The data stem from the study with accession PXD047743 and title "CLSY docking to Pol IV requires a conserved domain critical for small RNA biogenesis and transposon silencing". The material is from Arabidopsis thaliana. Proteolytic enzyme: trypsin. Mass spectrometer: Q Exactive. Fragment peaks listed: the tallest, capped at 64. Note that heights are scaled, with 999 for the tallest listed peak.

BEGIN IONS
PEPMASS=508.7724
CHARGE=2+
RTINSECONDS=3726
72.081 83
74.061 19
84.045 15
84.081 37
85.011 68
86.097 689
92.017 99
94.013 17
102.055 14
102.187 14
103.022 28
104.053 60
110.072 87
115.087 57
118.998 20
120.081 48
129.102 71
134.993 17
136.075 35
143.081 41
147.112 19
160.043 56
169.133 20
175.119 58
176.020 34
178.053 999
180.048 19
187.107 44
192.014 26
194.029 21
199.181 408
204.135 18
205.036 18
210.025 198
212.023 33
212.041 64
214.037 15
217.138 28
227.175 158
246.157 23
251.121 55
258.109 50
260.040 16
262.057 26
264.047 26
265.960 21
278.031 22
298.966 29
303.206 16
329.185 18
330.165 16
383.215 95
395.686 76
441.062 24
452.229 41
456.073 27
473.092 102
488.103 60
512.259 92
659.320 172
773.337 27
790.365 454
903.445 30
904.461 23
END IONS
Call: LIMFEHAR
Assignment confidence: very high
Mods: none
Intensity explained: 48%
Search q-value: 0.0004
Matched peaks: y(1) (175.12); y(2) (246.16); y(3) (383.22); y(4) (512.26); y(5) (659.32); y(5)++ (330.17); y(6) (790.37); y(6)++ (395.69); y(7) (903.45); y(7)++ (452.23); b(2) (227.18); y(6)-NH3 (773.34); a(2) (199.18); imm E-H2O (84.05); imm L/I (86.10); imm E (102.06); imm M (104.05); imm H (110.07); imm F (120.08)